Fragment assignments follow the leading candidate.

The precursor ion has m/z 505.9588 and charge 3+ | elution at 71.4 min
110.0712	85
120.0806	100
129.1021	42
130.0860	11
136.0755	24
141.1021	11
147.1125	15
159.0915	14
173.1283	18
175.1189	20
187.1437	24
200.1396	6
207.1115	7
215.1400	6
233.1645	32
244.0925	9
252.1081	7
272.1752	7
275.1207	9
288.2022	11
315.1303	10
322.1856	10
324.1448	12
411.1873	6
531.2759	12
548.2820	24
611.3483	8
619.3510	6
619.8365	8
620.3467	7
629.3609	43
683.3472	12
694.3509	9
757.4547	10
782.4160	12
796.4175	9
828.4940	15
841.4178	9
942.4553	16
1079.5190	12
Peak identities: 147.1125 y_1+ | 629.3609 y_6+ | 757.4547 y_7+ | 828.4940 y_8+ | 129.1021 y_1-H2O+ | 130.0860 y_1-NH3+ | 611.3483 y_6-H2O+ | 619.3510 y_12-H2O++ | 619.8365 y_12-NH3++ | 233.1645 a_2+ | 315.1303 QDA internal | 120.0806 immonium F
Best candidate: FLQDALAKPQGTVK
Estimated confidence: strong
Mods: none; Calculated monoisotopic mass: 1514.8457 Da; Explained intensity: 42%; Bonds covered: 4 of 13; Observed mass: 1514.855 Da

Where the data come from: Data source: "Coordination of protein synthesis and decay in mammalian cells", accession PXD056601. Sample organism: Mus musculus. FASP digestion (TCEP reduction, iodoacetamide alkylation, trypsin/LysC), C18 StageTip desalting; nanoLC on 50 cm C18 column, 150 min gradient, Orbitrap Exploris 480, data-dependent HCD acquisition, label-free quantification. The protein sample was treated with trypsin for digestion. Which instrument and fragmentation? Orbitrap Exploris 480 and HCD.